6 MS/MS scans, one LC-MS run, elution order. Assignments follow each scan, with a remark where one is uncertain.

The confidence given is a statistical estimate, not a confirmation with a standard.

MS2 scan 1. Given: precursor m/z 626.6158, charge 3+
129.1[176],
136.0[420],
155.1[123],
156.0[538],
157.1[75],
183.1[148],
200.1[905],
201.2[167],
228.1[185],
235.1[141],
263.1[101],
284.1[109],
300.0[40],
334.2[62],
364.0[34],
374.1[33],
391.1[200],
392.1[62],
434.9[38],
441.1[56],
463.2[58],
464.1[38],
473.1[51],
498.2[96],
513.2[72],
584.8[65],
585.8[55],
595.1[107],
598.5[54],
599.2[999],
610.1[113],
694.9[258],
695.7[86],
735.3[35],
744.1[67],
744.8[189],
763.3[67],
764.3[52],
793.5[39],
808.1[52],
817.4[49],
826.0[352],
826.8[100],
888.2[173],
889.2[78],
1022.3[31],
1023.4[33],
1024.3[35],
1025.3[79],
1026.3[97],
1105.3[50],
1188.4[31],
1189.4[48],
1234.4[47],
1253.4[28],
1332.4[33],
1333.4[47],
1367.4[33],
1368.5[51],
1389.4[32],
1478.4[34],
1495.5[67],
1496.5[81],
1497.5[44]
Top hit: NLYVAEYHSESGEN(deam)KH
P(correct): 0.95
Calculated mass: 1876.8228 Da | Residues whose order the peaks leave open: N1-L2, A5-Y7, S9-N14
Assigned peaks:
129.1[176] ?,
136.0[420] imm(Y),
155.1[123] ?,
156.0[538] y_1,
157.1[75] ?,
183.1[148] ?,
200.1[905] a_2 or y_3++,
201.2[167] ?,
228.1[185] b_2,
235.1[141] ?,
263.1[101] ?,
284.1[109] y_2,
300.0[40] ?,
334.2[62] ?,
364.0[34] ?,
374.1[33] b_3-NH3,
391.1[200] b_3,
392.1[62] b_3 13C,
434.9[38] ?,
441.1[56] ?,
463.2[58] ?,
464.1[38] ?,
473.1[51] b_4-NH3,
498.2[96] ?,
513.2[72] y_9++,
584.8[65] ?,
585.8[55] ?,
595.1[107] ?,
598.5[54] ?,
599.2[999] ?,
610.1[113] ?,
694.9[258] y_12++,
695.7[86] ?,
735.3[35] y_13-H2O++,
744.1[67] ?,
744.8[189] y_13++,
763.3[67] ?,
764.3[52] ?,
793.5[39] ?,
808.1[52] ?,
817.4[49] ?,
826.0[352] y_14++,
826.8[100] ?,
888.2[173] y_8,
889.2[78] y_8 13C,
1022.3[31] ?,
1023.4[33] ?,
1024.3[35] ?,
1025.3[79] y_9,
1026.3[97] ?,
1105.3[50] ?,
1188.4[31] ?,
1189.4[48] b_10-NH3,
1234.4[47] ?,
1253.4[28] ?,
1332.4[33] b_12-H2O,
1333.4[47] b_12-NH3,
1367.4[33] ?,
1368.5[51] ?,
1389.4[32] ?,
1478.4[34] ?,
1495.5[67] ?,
1496.5[81] ?,
1497.5[44] ?

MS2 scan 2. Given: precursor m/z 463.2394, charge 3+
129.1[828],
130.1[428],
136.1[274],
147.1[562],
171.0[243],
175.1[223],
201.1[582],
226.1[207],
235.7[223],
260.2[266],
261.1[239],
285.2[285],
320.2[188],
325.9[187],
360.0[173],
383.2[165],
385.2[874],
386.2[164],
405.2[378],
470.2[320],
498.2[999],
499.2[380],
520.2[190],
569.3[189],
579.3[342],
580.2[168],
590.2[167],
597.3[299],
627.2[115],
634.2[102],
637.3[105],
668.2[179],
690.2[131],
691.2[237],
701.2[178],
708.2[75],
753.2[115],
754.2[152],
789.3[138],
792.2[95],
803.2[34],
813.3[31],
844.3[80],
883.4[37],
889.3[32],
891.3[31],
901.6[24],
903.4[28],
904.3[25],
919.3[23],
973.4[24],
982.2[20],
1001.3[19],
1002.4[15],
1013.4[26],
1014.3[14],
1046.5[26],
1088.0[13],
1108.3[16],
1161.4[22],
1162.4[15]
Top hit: DIRIPTGNDGSNK with an M+1 precursor
P(correct): 0.99
Calculated mass: 1385.6899 Da | Residues whose order the peaks leave open: D1-R3, G10-N12
Assigned peaks:
129.1[828] y_1-H2O,
130.1[428] ?,
136.1[274] ?,
147.1[562] y_1,
171.0[243] ?,
175.1[223] ?,
201.1[582] a_2,
226.1[207] ?,
235.7[223] ?,
260.2[266] ?,
261.1[239] ?,
285.2[285] ?,
320.2[188] ?,
325.9[187] ?,
360.0[173] ?,
383.2[165] ?,
385.2[874] b_3,
386.2[164] b_3 13C,
405.2[378] y_4,
470.2[320] a_4,
498.2[999] b_4,
499.2[380] b_4 13C,
520.2[190] y_5,
569.3[189] ?,
579.3[342] ?,
580.2[168] ?,
590.2[167] ?,
597.3[299] ?,
627.2[115] ?,
634.2[102] y_6,
637.3[105] ?,
668.2[179] ?,
690.2[131] ?,
691.2[237] y_7,
701.2[178] ?,
708.2[75] ?,
753.2[115] b_7,
754.2[152] ?,
789.3[138] ?,
792.2[95] y_8,
803.2[34] ?,
813.3[31] ?,
844.3[80] ?,
883.4[37] ?,
889.3[32] y_9,
891.3[31] ?,
901.6[24] ?,
903.4[28] ?,
904.3[25] ?,
919.3[23] ?,
973.4[24] ?,
982.2[20] ?,
1001.3[19] ?,
1002.4[15] y_10,
1013.4[26] ?,
1014.3[14] ?,
1046.5[26] ?,
1088.0[13] ?,
1108.3[16] ?,
1161.4[22] ?,
1162.4[15] ?

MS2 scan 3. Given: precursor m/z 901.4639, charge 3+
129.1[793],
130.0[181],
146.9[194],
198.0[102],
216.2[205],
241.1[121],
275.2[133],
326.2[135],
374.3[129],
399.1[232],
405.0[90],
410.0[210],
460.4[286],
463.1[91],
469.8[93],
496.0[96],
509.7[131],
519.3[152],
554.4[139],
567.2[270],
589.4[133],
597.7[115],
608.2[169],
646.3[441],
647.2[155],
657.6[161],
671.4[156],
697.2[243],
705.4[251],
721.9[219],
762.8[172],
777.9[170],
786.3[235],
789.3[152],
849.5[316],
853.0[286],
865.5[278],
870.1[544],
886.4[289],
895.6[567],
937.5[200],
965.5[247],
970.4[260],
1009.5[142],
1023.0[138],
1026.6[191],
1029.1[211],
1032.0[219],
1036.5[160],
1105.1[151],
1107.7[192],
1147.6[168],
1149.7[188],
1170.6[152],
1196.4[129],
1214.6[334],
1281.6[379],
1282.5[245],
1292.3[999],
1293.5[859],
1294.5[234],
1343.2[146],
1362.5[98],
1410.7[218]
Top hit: REIPAPTATVASSKPSMSEDELEKK with an M+1 precursor
P(correct): 0.99
Calculated mass: 2700.3640 Da | Residues whose order the peaks leave open: E2-I3, P4-A5, P6-T9, P15-D20, E21-L22
Assigned peaks:
129.1[793] a_1,
130.0[181] ?,
146.9[194] y_1,
198.0[102] ?,
216.2[205] ?,
241.1[121] ?,
275.2[133] y_2,
326.2[135] ?,
374.3[129] ?,
399.1[232] b_3,
405.0[90] ?,
410.0[210] ?,
460.4[286] ?,
463.1[91] ?,
469.8[93] ?,
496.0[96] ?,
509.7[131] ?,
519.3[152] ?,
554.4[139] b_11++,
567.2[270] b_5,
589.4[133] ?,
597.7[115] b_12++,
608.2[169] ?,
646.3[441] y_5,
647.2[155] y_5 13C,
657.6[161] ?,
671.4[156] ?,
697.2[243] ?,
705.4[251] b_14++,
721.9[219] ?,
762.8[172] ?,
777.9[170] ?,
786.3[235] ?,
789.3[152] ?,
849.5[316] y_24+++,
853.0[286] ?,
865.5[278] ?,
870.1[544] ?,
886.4[289] ?,
895.6[567] ?,
937.5[200] b_9,
965.5[247] ?,
970.4[260] ?,
1009.5[142] ?,
1023.0[138] ?,
1026.6[191] ?,
1029.1[211] ?,
1032.0[219] ?,
1036.5[160] b_10,
1105.1[151] ?,
1107.7[192] ?,
1147.6[168] ?,
1149.7[188] b_22++,
1170.6[152] ?,
1196.4[129] ?,
1214.6[334] b_23++,
1281.6[379] b_13,
1282.5[245] b_13 13C,
1292.3[999] y_11,
1293.5[859] y_11 13C,
1294.5[234] ?,
1343.2[146] ?,
1362.5[98] ?,
1410.7[218] ?

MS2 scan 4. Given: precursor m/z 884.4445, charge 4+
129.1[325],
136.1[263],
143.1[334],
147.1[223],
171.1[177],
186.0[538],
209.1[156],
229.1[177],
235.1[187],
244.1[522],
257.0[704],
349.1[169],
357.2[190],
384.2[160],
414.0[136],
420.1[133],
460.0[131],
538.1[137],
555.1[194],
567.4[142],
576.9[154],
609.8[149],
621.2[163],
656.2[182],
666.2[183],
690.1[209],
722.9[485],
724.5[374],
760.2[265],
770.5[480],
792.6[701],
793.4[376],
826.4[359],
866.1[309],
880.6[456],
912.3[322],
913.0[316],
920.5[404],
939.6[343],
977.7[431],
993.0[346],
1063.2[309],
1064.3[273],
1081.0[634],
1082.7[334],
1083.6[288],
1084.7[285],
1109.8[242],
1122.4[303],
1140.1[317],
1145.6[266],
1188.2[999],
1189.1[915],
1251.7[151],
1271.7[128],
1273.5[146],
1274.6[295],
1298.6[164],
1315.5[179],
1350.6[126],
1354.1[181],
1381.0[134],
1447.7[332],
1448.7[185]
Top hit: NAAYGQGGGPDGNPLGGVQPHAAPGNESHPVLEKLK with an M+1 precursor
P(correct): 0.90
Calculated mass: 3532.7447 Da | Residues whose order the peaks leave open: N1-A2, G5-G9, P10-D11, G12-N13, L15-A23, G25-H29, P30-L35
Assigned peaks:
129.1[325] y_1-H2O or b_3++,
136.1[263] imm(Y),
143.1[334] ?,
147.1[223] y_1,
171.1[177] ?,
186.0[538] b_2,
209.1[156] ?,
229.1[177] a_3,
235.1[187] ?,
244.1[522] ?,
257.0[704] b_3,
349.1[169] ?,
357.2[190] ?,
384.2[160] ?,
414.0[136] y_7++,
420.1[133] b_4,
460.0[131] b_5-NH3,
538.1[137] ?,
555.1[194] ?,
567.4[142] ?,
576.9[154] ?,
609.8[149] ?,
621.2[163] ?,
656.2[182] ?,
666.2[183] ?,
690.1[209] ?,
722.9[485] ?,
724.5[374] y_13++,
760.2[265] y_22+++ or y_14++,
770.5[480] ?,
792.6[701] y_23+++,
793.4[376] ?,
826.4[359] y_7,
866.1[309] ?,
880.6[456] ?,
912.3[322] ?,
913.0[316] ?,
920.5[404] y_27+++,
939.6[343] ?,
977.7[431] ?,
993.0[346] ?,
1063.2[309] ?,
1064.3[273] ?,
1081.0[634] ?,
1082.7[334] ?,
1083.6[288] ?,
1084.7[285] ?,
1109.8[242] ?,
1122.4[303] ?,
1140.1[317] y_22++,
1145.6[266] ?,
1188.2[999] y_23++,
1189.1[915] ?,
1251.7[151] ?,
1271.7[128] ?,
1273.5[146] y_25++,
1274.6[295] ?,
1298.6[164] ?,
1315.5[179] ?,
1350.6[126] y_12,
1354.1[181] ?,
1381.0[134] ?,
1447.7[332] y_13,
1448.7[185] y_13 13C

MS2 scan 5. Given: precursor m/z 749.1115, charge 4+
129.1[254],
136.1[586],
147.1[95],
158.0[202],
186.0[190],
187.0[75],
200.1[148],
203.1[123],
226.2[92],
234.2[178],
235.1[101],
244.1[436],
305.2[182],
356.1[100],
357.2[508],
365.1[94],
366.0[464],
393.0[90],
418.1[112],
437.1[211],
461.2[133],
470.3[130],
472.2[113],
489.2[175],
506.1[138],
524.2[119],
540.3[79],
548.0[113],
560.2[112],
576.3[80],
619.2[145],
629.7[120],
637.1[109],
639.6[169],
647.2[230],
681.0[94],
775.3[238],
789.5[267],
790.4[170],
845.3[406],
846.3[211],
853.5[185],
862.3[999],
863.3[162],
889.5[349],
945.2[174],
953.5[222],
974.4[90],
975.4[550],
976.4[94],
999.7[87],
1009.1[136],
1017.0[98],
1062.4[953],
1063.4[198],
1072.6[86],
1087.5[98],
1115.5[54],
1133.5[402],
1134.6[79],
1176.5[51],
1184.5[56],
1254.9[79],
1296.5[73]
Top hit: NASTINSGSQQQAQ(deam)SMSSVIKPGDDWKK
P(correct): 0.40
Also possible: NASTINSGSQQQ(deam)AQSMSSVIKPGDDWKK, 0.10; NASTIN(deam)SGSQQQAQSMSSVIKPGDDWKK, 0.05; NASTINSGSQ(deam)QQAQSMSSVIKPGDDWKK, 0.05
The site of the modification is ambiguous.
Assigned peaks, assuming the first:
129.1[254] y_1-H2O,
136.1[586] ?,
147.1[95] y_1,
158.0[202] a_2,
186.0[190] b_2,
187.0[75] ?,
200.1[148] ?,
203.1[123] ?,
226.2[92] ?,
234.2[178] ?,
235.1[101] ?,
244.1[436] b_5++,
305.2[182] ?,
356.1[100] b_4-H2O,
357.2[508] b_4-NH3,
365.1[94] ?,
366.0[464] ?,
393.0[90] ?,
418.1[112] ?,
437.1[211] ?,
461.2[133] y_3,
470.3[130] b_5-NH3,
472.2[113] ?,
489.2[175] ?,
506.1[138] ?,
524.2[119] ?,
540.3[79] ?,
548.0[113] ?,
560.2[112] ?,
576.3[80] y_4,
619.2[145] ?,
629.7[120] ?,
637.1[109] y_11++,
639.6[169] ?,
647.2[230] ?,
681.0[94] ?,
775.3[238] ?,
789.5[267] y_14++,
790.4[170] ?,
845.3[406] y_7,
846.3[211] y_7 13C,
853.5[185] ?,
862.3[999] ?,
863.3[162] ?,
889.5[349] y_16++,
945.2[174] ?,
953.5[222] y_17++,
974.4[90] ?,
975.4[550] ?,
976.4[94] ?,
999.7[87] ?,
1009.1[136] ?,
1017.0[98] ?,
1062.4[953] ?,
1063.4[198] ?,
1072.6[86] ?,
1087.5[98] ?,
1115.5[54] ?,
1133.5[402] ?,
1134.6[79] ?,
1176.5[51] ?,
1184.5[56] ?,
1254.9[79] ?,
1296.5[73] ?

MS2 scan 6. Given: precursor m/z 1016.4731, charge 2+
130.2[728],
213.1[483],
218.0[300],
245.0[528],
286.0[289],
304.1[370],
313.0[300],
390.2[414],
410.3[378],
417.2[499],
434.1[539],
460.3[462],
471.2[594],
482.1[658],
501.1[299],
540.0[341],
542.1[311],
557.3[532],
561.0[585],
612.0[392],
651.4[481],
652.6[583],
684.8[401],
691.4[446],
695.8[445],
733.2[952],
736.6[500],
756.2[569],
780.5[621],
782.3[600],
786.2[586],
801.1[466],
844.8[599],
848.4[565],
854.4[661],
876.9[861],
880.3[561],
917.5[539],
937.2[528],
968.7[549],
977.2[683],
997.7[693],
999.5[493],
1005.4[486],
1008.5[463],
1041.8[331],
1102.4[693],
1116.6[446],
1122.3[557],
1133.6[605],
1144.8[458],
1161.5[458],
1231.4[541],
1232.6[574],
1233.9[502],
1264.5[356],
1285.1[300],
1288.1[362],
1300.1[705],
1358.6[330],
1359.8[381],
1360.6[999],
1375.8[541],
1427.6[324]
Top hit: no confident match

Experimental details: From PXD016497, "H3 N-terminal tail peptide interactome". Material from Xenopus laevis was analysed. Sample conditions: material: egg extract; extract: biotinylated H3.3 N-terminal tail peptide pull-down, streptavidin beads. Proteolysis was carried out with trypsin. The spectra come from Orbitrap Fusion, and fragmentation was by HCD. Expect fragment mass errors of up to 0.5 m/z.